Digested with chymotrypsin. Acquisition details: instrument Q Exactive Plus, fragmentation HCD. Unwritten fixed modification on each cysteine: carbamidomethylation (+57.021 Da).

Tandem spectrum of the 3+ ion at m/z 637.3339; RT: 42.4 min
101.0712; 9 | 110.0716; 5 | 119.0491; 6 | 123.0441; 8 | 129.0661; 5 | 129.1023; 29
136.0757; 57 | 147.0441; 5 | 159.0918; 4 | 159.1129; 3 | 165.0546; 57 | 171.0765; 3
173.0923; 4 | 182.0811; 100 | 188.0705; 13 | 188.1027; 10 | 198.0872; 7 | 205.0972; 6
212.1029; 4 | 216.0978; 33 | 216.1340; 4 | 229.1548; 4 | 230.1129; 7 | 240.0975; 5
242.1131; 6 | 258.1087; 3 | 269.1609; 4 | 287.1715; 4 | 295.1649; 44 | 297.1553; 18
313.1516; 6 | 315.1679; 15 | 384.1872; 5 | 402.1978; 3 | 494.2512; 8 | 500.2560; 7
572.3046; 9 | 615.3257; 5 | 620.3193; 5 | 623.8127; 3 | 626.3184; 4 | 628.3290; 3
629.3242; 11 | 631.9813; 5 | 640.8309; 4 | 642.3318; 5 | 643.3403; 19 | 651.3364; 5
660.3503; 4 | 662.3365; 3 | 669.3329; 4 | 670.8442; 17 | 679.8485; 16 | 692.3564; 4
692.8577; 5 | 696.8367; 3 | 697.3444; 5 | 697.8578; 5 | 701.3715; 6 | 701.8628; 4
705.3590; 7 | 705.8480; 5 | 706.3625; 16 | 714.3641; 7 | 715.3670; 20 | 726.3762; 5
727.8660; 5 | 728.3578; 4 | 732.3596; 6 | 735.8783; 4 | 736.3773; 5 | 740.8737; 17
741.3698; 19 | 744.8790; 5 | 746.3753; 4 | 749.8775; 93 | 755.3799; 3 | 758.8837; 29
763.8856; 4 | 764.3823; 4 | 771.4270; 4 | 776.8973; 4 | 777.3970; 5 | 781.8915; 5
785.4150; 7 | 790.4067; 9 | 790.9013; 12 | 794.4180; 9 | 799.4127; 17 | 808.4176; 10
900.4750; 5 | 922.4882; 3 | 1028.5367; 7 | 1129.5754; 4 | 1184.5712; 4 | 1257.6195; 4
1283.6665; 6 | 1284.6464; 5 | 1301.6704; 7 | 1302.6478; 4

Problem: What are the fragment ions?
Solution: 101.0712 imm(Q), 129.0661 int GA, 136.0757 imm(Y), 173.0923 int AT, 182.0811 y1, 188.1027 a2, 198.0872 b2-H2O, 212.1029 int QT-H2O, 216.0978 b2, 230.1129 int QT, 240.0975 int EQ-H2O, 258.1087 int EQ, 287.1715 a3, 295.1649 y2, 297.1553 b3-H2O, 315.1679 b3, 572.3046 b5, 620.3193 b12-H2O++, 626.3184 b6-NH3, 629.3242 b12++, 643.3403 b6, 670.8442 b13-H2O++, 679.8485 b13++, 706.3625 b14-H2O++, 715.3670 b14++, 749.8775 b15-H2O++, 758.8837 b15++, 799.4127 b16-H2O++, 808.4176 b16++, 900.4750 b8, 1028.5367 b9, 1129.5754 b10

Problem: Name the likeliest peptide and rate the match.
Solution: NTVKEAKEQTGATASVIY
Posterior probability: 0.99

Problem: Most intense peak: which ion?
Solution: m/z 182.0811 is labelled y1, which refers to the last residue (Y), charge 1+.

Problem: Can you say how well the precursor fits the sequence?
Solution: The calculated value is m/z 637.3337, and the resulting error is +0.3 ppm.

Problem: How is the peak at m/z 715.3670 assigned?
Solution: m/z 715.3670 is labelled b14++, which refers to the first 14 residues (NTVKEAKEQTGATA), charge 2+.

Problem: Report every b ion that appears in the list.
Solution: b2, b3, b5, b6, b8, b9, b10, b12, b13, b14, b15 and b16.